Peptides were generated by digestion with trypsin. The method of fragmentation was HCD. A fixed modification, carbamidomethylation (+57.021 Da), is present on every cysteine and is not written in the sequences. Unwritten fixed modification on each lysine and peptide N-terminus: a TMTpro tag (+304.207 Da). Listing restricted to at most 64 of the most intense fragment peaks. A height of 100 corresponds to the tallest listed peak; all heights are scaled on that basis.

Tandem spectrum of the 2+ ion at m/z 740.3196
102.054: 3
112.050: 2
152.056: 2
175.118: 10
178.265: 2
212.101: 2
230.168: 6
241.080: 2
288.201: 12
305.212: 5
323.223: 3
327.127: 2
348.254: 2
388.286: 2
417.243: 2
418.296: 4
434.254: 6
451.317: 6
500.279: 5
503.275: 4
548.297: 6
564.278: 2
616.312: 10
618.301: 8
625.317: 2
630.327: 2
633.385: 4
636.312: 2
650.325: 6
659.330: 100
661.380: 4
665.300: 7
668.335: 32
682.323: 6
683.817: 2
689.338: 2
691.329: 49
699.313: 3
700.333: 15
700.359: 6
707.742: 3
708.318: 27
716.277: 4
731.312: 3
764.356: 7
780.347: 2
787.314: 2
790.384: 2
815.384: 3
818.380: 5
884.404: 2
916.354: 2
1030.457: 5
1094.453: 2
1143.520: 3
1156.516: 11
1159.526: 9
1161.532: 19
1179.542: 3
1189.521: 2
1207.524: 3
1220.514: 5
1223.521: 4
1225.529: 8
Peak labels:
175.118  y1
288.201  y2
417.243  y3
564.278  y4
764.356  y6
434.254  b1
716.277  b3
787.314  b4
916.354  b5
500.279  y4-64
700.359  y6-64
815.384  y7-64
503.275  b2-98
618.301  b3-98
689.338  b4-98
818.380  b5-98
1094.453  b7-98
691.329  p-98(2+)
708.318  p-64(2+)
731.312  p-18(2+)
102.054  imm E
305.212  cleaved tag
Candidates: {"ES[Phospho]DAEM[Oxidation]ELR": "99%"}
Modifications: phosphorylation on S2 and oxidation on M6; Formula: C50[13C]7H96N13[15N]2O26PS; Share of listed intensity explained: 35%; Bonds covered: 7 of 8; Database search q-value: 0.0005; Observed mass: 1478.625 Da; Peptide ends: one end was not made by the enzyme